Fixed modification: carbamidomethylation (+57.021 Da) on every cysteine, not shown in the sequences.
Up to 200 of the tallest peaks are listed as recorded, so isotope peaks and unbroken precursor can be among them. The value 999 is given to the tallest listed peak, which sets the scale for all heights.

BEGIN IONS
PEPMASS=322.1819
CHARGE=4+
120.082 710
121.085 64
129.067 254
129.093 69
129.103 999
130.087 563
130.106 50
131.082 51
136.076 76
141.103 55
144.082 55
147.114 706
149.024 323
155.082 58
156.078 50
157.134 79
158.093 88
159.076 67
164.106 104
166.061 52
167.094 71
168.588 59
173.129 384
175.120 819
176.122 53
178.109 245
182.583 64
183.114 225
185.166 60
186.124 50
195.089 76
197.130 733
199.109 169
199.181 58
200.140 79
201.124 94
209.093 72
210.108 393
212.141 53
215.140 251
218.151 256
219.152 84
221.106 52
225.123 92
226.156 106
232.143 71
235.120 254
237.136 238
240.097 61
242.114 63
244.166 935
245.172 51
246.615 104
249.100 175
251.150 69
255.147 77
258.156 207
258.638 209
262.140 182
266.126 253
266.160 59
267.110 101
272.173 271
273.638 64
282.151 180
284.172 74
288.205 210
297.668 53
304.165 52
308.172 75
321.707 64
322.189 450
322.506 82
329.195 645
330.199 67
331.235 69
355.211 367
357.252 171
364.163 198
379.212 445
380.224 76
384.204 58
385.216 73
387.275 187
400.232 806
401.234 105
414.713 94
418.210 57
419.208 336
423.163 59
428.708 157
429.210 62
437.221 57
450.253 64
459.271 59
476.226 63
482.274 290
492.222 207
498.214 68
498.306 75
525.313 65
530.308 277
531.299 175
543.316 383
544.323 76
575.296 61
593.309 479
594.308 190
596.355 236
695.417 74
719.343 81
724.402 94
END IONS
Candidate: VPEHQVAGHIAK
Estimated confidence: high, 90%
PTMs: none
Calculated mass: 1284.6939 Da
Precursor error: +3.6 ppm
Matched intensity: 19%
Backbone bonds with an ion: 7 of 11
Neutral mass: 1284.698 Da
Peak labels:
mz,ion
129.103,y_1-H2O
130.087,y_1-NH3
130.106,y_1-H2O 13C
147.114,y_1
197.130,b_2
200.140,y_2-H2O
201.124,y_2-NH3
218.151,y_2
219.152,y_2 13C
331.235,y_3
525.313,y_5
596.355,y_6
695.417,y_7

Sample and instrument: This sample is of Arabidopsis thaliana origin. Sample details: strain: Col-0; genotype: wild type; material: seedlings (cotyledons); treatment: none (no lincomycin); time: 6 days after sowing; extract: soluble protein fraction. Digestion was done with trypsin. Analysis was carried out on Q Exactive.